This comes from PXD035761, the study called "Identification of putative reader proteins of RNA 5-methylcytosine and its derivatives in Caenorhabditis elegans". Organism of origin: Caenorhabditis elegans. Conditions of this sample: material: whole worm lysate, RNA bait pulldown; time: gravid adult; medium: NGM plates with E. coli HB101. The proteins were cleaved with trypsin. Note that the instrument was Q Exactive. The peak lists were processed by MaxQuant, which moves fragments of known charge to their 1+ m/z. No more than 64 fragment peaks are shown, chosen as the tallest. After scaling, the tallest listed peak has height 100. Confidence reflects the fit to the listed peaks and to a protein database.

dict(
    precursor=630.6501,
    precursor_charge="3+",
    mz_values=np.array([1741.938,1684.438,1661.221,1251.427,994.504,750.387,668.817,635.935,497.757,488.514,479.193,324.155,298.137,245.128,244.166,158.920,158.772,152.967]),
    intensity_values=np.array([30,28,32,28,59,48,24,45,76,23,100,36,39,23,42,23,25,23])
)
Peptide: SAPEPAETLPFVFEMPK
P(correct): 0.60
Other candidates: something unlisted (confidence 0.40)
Precursor neutral mass: 1888.928 Da
Marked peaks:
497.757: y8(2+)
994.504: y8
750.387: y6
244.166: y2
298.137: int(APE)
324.155: int(PEP)